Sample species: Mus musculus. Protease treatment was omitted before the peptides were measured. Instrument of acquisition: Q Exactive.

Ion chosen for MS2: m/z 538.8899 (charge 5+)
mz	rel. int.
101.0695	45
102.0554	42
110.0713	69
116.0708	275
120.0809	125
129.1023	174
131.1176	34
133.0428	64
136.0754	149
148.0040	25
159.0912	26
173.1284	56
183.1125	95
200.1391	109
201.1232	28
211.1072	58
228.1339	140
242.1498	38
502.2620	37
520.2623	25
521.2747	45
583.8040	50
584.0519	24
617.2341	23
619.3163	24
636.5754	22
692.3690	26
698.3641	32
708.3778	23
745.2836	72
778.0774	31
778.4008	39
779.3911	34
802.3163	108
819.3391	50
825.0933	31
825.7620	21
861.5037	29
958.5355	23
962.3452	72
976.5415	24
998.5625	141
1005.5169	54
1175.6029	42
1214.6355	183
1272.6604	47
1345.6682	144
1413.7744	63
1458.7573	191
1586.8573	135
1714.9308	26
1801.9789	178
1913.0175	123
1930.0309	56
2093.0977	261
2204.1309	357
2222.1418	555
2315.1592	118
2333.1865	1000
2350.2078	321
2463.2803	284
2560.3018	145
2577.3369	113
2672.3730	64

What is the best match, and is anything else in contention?
LNLQEYQSKKLMSEHGVRVQRF
Probability correct: 0.99

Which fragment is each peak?
mz,ion
101.0695,imm. Q
102.0554,imm. E
110.0713,imm. H
120.0809,imm. F
136.0754,imm. Y
200.1391,a2
211.1072,b2-NH3
228.1339,b2
242.1498,LQ internal
698.3641,y17³⁺
861.5037,y7
998.5625,y8
1175.6029,y19²⁺
1214.6355,y10
1345.6682,y11
1458.7573,y12
1586.8573,y13
1714.9308,y14
1801.9789,y15
1913.0175,y16-NH3
1930.0309,y16
2093.0977,y17
2204.1309,y18-H2O
2222.1418,y18
2333.1865,y19-NH3
2350.2078,y19
2463.2803,y20
2560.3018,y21-NH3
2577.3369,y21

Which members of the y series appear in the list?
y7, y8, y10, y11, y12, y13, y14, y15, y16, y17, y18, y19, y20 and y21.

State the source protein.
Succinate--CoA ligase [GDP-forming] subunit beta, mitochondrial (Suclg2, Q9Z2I8), residues 39 to 60.

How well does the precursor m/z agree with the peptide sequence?
We calculate m/z 538.8897, so the error is +0.3 ppm.

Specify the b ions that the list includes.
b2.